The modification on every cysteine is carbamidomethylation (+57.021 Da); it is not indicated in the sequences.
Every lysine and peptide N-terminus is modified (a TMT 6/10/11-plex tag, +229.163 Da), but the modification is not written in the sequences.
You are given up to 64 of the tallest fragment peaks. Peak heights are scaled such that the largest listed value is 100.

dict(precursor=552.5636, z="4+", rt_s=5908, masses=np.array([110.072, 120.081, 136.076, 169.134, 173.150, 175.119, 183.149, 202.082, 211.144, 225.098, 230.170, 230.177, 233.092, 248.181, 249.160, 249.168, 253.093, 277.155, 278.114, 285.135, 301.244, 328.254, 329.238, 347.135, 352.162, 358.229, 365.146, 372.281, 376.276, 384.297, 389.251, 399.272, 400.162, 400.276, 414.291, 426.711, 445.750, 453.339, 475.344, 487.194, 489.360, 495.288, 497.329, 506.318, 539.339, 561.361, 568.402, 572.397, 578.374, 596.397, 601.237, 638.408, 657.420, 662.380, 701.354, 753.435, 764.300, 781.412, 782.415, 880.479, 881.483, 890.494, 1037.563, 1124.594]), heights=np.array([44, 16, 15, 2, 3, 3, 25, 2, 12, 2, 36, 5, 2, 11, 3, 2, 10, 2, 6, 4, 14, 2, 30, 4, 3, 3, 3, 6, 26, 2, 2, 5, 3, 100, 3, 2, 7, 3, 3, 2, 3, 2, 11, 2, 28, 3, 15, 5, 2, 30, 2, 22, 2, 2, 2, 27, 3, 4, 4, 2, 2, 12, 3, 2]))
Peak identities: y1 (376.28), y2 (539.34), y3 (638.41), y4 (753.44), y5 (890.49), y5++ (445.75), y6 (1037.56), y7 (1124.59), y9++ (701.35), b1 (329.24), b2 (400.28), b3 (497.33), b4 (596.40), a1 (301.24), a2 (372.28), a4 (568.40), int PL-CO (183.15), int NS (202.08), int PL (211.14), int HD-CO (225.10), int LY-CO (249.16), int HD (253.09), int LY (277.16), int YN (278.11), int FH (285.14), int YNS-H2O (347.14), int HDV (352.16), int YNS (365.15), int FHD (400.16), int SFHD (487.19), immonium H (110.07), immonium F (120.08), immonium Y (136.08), whole tag (230.17)
Top candidate: VAPVPLYNSFHDVYK [99%]
Backbone bonds with an ion: 12 of 14
From protein: Kynureninase (KYNU, Q16719)
Protein positions: 435-449
Species: Homo sapiens
Precursor neutral mass: 2206.225 Da
Residues whose order the peaks leave open: P5-L6, Y7-N8

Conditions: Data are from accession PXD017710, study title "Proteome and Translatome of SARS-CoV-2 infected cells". The specimen is from Homo sapiens. Conditions of this sample: run type: fraction series; material: cells; fraction: 8. Proteins were proteolysed with trypsin. Instrument and fragmentation method: Q Exactive HF, HCD.